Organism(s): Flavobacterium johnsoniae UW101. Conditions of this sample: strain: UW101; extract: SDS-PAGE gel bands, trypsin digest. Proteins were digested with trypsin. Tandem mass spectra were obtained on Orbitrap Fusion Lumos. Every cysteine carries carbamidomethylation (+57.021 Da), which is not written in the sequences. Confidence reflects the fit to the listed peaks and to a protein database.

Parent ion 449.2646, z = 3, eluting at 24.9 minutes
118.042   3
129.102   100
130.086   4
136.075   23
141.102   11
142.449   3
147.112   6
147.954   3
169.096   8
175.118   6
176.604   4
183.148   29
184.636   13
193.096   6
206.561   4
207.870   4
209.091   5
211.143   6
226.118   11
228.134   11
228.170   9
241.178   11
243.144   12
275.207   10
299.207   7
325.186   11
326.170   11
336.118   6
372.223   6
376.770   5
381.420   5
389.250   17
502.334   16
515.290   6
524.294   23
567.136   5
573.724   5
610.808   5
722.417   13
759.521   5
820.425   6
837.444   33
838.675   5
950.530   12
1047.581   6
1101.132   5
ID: VKAPIN(deam)GYINKK, 99%
PTMs: deamidation on N6
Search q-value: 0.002
Source protein: Efflux transporter, RND family, MFP subunit (Fjoh_1267, A5FKH6)
Position in protein: 167-178
Precursor neutral mass: 1344.772 Da
Fragment ions:
y1 147.112
y2 275.207
y3 389.250
y4 502.334
y6 722.417
y7 837.444
y8 950.530
y9 1047.581
y9++ 524.294
b2 228.170
b3 299.207
y1-H2O 129.102
y1-NH3 130.086
y3-NH3 372.223
y7-NH3 820.425
b2-NH3 211.143
b3-H2O++ 141.102
AP internal 169.096
IN internal 228.134
NK internal 243.144
PIN(deam) internal 326.170
N(deam)GY internal 336.118
Imm-Y 136.075